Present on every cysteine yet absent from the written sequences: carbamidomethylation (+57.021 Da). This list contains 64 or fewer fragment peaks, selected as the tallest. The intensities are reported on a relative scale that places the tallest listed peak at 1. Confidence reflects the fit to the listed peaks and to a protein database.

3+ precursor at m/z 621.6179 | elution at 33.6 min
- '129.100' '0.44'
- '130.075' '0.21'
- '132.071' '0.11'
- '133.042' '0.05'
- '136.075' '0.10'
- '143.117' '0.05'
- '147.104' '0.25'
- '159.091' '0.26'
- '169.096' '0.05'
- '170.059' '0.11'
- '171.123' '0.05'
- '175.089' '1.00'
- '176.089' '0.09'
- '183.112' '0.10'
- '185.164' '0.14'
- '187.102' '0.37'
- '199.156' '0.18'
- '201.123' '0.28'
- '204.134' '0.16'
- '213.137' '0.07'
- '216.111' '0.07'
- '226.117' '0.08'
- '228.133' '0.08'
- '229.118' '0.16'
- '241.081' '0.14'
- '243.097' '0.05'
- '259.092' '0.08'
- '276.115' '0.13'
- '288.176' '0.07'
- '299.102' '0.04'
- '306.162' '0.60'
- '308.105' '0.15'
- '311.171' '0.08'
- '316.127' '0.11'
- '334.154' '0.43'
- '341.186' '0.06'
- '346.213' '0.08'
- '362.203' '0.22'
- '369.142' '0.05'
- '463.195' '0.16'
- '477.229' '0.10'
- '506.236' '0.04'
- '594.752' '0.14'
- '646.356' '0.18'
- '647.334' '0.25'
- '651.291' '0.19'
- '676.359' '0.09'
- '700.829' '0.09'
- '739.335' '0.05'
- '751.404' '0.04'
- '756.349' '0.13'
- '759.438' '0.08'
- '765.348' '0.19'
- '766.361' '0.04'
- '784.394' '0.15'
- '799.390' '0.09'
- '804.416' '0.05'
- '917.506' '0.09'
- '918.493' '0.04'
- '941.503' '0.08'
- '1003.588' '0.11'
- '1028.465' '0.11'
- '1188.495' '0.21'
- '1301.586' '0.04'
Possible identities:
  FWEVICDEHGIDGTGK (near certain)
Mods: only the fixed ones
Chemical formula: C82H119N21O27S
Mass error: +0.7 ppm
Explained intensity: 36%
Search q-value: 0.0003
Order taken from the database: F1-W2, D7-E8, G10-I11, G13-T14, G15-K16
Peak labels: 204.134 y2, 362.203 y4, 477.229 y5, 647.334 y7, 784.394 y8, 1028.465 y10, 1188.495 y11, 594.752 y11++, 1301.586 y12, 651.291 y12++, 700.829 y13++, 765.348 y14++, 334.154 b2, 463.195 b3, 756.349 y14-H2O++, 306.162 a2, 133.042 imm(C(cam)), 159.091 imm(W)

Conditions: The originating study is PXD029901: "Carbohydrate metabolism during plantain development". The biological material was derived from Musa AAB Group. The sample: material: fruit pulp; extract: phenol extraction, ammonium acetate precipitation, tryptic digest. Proteolytic enzyme: trypsin. Spectra from Q Exactive.